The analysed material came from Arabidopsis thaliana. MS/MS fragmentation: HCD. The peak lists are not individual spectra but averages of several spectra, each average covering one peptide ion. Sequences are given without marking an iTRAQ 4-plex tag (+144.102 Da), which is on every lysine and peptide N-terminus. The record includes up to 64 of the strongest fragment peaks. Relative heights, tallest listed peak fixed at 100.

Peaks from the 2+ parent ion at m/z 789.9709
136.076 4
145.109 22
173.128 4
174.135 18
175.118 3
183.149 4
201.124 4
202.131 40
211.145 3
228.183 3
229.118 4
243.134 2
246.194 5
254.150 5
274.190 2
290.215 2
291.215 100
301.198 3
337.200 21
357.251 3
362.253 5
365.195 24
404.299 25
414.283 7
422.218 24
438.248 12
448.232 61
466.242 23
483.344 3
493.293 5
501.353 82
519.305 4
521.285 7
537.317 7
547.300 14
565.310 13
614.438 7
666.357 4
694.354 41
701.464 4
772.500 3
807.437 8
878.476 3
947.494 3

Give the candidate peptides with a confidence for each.
GYTVELASLPLK - almost certain

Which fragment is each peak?
immonium Y at 136.076 | tag ion at 145.109 | TV-CO internal at 173.128 | a1 at 174.135 | LP-CO internal at 183.149 | TV internal at 201.124 | b1 at 202.131 | LP internal at 211.145 | VE internal at 229.118 | EL internal at 243.134 | y1-NH3 at 274.190 | y1 at 291.215 | a2 at 337.200 | b2 at 365.195 | y2 at 404.299 | a3 at 438.248 | b3-H2O at 448.232 | b3 at 466.242 | y3-H2O at 483.344 | y3 at 501.353 | a4 at 537.317 | b4-H2O at 547.300 | b4 at 565.310 | y4 at 614.438 | a5 at 666.357 | b5 at 694.354 | y5 at 701.464 | y6 at 772.500 | b6 at 807.437 | b7 at 878.476 | b8-H2O at 947.494